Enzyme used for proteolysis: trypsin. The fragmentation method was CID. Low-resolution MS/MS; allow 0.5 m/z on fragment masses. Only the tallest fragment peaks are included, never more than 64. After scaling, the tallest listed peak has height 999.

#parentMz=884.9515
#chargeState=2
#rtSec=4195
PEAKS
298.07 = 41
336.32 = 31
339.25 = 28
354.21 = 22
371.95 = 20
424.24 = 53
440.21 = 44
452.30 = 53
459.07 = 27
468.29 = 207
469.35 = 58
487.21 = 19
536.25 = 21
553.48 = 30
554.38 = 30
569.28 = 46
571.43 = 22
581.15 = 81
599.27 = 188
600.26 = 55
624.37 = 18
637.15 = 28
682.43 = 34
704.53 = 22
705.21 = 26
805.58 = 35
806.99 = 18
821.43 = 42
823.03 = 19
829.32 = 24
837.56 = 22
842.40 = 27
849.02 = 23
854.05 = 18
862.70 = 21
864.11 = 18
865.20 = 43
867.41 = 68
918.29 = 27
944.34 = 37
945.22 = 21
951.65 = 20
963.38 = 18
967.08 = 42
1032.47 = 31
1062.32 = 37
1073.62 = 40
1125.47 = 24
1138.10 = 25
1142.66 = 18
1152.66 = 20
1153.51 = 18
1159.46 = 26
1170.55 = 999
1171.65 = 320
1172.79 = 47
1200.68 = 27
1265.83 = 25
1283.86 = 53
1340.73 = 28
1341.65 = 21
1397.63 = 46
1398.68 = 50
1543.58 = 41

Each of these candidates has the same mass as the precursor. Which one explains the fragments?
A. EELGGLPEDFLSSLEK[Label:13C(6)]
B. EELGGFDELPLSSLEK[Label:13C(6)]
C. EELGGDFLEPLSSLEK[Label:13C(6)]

Best fit: A
Counting the matched b and y ions gives 12 for A, 7 for B and 7 for C.

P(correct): 99%
Ions assigned: b3-H2O = 354.21, b3 = 371.95, b5-H2O = 468.29, b5-H2O isotope = 469.35, y5 = 569.28, b6-H2O = 581.15, b6 = 599.27, b6 isotope = 600.26, y6 = 682.43, y7 = 829.32, y8 = 944.34, y8 isotope = 945.22, y9 = 1073.62, y10-H2O = 1152.66, y10 = 1170.55, y10 isotope = 1171.65, b11 = 1200.68, y12 = 1340.73, y12 isotope = 1341.65, y13 = 1397.63, y13 isotope = 1398.68